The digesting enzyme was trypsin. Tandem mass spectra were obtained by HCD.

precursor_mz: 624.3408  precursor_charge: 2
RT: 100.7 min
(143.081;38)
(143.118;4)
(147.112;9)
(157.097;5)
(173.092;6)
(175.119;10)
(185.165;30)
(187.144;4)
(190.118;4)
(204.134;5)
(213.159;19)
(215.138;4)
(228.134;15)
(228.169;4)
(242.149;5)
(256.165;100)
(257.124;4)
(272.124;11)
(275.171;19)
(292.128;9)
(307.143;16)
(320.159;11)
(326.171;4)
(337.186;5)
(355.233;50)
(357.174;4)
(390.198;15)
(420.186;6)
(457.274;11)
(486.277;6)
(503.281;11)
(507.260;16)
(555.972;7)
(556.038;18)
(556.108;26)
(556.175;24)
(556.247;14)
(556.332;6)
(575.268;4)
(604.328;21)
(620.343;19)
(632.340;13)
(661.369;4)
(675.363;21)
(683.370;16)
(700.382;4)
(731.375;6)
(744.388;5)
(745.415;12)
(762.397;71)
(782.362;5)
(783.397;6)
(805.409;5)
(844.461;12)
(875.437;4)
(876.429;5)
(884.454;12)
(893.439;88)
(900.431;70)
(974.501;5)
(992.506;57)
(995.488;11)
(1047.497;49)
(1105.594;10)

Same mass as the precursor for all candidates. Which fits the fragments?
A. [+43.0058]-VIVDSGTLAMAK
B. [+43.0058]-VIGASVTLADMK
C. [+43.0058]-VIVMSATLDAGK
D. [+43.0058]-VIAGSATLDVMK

C

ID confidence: good
Labelled peaks:
143.081,b1
147.112,y1
173.092,int(AT)
185.165,int(IV-CO)
187.144,int(TL-CO)
204.134,y2
213.159,int(IV)
215.138,int(TL)
228.169,a2
256.165,b2
275.171,y3
355.233,b3
357.174,int(LDAG)
390.198,y4
486.277,b4
503.281,y5
604.328,y6
675.363,y7
744.388,y8-H2O
762.397,y8
893.439,y9
974.501,y10-H2O
992.506,y10
1105.594,y11